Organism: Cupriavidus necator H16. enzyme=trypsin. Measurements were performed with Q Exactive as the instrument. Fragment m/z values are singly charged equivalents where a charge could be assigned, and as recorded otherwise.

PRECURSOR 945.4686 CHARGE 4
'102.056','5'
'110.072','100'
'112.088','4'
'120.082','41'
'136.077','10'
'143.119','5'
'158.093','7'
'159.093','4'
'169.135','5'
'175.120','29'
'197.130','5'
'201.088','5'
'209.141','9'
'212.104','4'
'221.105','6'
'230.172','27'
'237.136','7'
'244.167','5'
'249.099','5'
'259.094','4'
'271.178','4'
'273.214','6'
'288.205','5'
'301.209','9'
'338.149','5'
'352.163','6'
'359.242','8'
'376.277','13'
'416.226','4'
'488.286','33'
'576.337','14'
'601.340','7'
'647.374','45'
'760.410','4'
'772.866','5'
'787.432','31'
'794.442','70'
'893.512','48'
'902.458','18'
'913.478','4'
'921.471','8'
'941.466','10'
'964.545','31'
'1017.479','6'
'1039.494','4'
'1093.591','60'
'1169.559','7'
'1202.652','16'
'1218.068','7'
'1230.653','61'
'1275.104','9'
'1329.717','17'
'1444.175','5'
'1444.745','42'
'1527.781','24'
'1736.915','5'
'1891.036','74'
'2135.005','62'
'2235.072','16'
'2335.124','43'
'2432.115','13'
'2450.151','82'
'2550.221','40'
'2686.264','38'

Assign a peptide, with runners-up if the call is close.
[+229.1629]-AFQAFVAEHVDTVGGTVFEAQRGDDDALDEALR (firm)

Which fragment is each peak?
175.120: y(1), 288.205: y(2), 359.242: y(3), 488.286: y(4), 787.432: y(7), 902.458: y(8), 1017.479: y(9), 772.866: y(14)++, 1039.494: y(19)++, 2135.005: y(20), 2335.124: y(22), 2450.151: y(23), 1275.104: y(24)++, 2686.264: y(25), 301.209: b(1), 576.337: b(3), 647.374: b(4), 794.442: b(5), 893.512: b(6), 964.545: b(7), 1093.591: b(8), 1230.653: b(9), 1329.717: b(10), 1444.745: b(11), 921.471: b(24)+++, 158.093: y(1)-NH3, 271.178: y(2)-NH3, 2432.115: y(23)-H2O, 1527.781: b(12)-H2O, 273.214: a(1), 1202.652: a(9), 201.088: int. AE, 209.141: int. HV-CO, 237.136: int. HV, 338.149: int. AEH, 352.163: int. HVD, 102.056: immonium E, 110.072: immonium H, 112.088: immonium R-NH3, 120.082: immonium F, 230.172: intact tag